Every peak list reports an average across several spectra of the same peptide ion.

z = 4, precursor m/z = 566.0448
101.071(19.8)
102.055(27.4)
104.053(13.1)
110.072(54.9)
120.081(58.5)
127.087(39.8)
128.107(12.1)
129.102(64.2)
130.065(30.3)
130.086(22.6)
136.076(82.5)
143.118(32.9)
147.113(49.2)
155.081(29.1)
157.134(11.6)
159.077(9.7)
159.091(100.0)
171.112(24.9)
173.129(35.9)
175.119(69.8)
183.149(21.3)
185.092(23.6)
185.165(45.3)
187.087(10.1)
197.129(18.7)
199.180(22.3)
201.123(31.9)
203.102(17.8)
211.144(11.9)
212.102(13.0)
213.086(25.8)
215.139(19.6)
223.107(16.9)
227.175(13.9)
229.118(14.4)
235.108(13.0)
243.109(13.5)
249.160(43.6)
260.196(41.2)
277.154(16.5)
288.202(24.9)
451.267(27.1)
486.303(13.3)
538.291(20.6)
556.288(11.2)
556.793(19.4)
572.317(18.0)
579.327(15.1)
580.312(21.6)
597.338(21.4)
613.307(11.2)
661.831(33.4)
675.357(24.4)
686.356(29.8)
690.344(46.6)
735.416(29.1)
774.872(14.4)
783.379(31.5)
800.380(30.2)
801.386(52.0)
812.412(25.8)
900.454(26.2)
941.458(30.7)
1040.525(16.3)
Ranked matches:
- QLLNQVWGPNAVEHSHYLR - 99%
Modifications: none; Molecular formula: C102H153N31O28; Calculated monoisotopic mass: 2260.1501 Da; Taxon: Escherichia coli
Annotated peaks:
101.071(19.8) <a(1)>
102.055(27.4) <immonium E>
104.053(13.1) <unassigned>
110.072(54.9) <immonium H>
120.081(58.5) <unassigned>
127.087(39.8) <unassigned>
128.107(12.1) <unassigned>
129.102(64.2) <unassigned>
130.065(30.3) <unassigned>
130.086(22.6) <unassigned>
136.076(82.5) <immonium Y>
143.118(32.9) <unassigned>
147.113(49.2) <unassigned>
155.081(29.1) <unassigned>
157.134(11.6) <unassigned>
159.077(9.7) <unassigned>
159.091(100.0) <immonium W>
171.112(24.9) <unassigned>
173.129(35.9) <unassigned>
175.119(69.8) <y(1)>
183.149(21.3) <unassigned>
185.092(23.6) <unassigned>
185.165(45.3) <unassigned>
187.087(10.1) <unassigned>
197.129(18.7) <unassigned>
199.180(22.3) <unassigned>
201.123(31.9) <unassigned>
203.102(17.8) <unassigned>
211.144(11.9) <unassigned>
212.102(13.0) <unassigned>
213.086(25.8) <unassigned>
215.139(19.6) <unassigned>
223.107(16.9) <unassigned>
227.175(13.9) <unassigned>
229.118(14.4) <unassigned>
235.108(13.0) <unassigned>
243.109(13.5) <unassigned>
249.160(43.6) <unassigned>
260.196(41.2) <unassigned>
277.154(16.5) <unassigned>
288.202(24.9) <y(2)>
451.267(27.1) <y(3)>
486.303(13.3) <unassigned>
538.291(20.6) <unassigned>
556.288(11.2) <y(9)^2+>
556.793(19.4) <unassigned>
572.317(18.0) <unassigned>
579.327(15.1) <b(5)-H2O>
580.312(21.6) <b(5)-NH3>
597.338(21.4) <b(5)>
613.307(11.2) <y(10)^2+>
661.831(33.4) <y(11)^2+>
675.357(24.4) <y(5)>
686.356(29.8) <unassigned>
690.344(46.6) <y(12)^2+>
735.416(29.1) <unassigned>
774.872(14.4) <y(13)-NH3^2+>
783.379(31.5) <y(13)^2+>
800.380(30.2) <unassigned>
801.386(52.0) <unassigned>
812.412(25.8) <y(6)>
900.454(26.2) <unassigned>
941.458(30.7) <y(7)>
1040.525(16.3) <y(8)>

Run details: This sample is of Escherichia coli origin. Acquired with HCD fragmentation.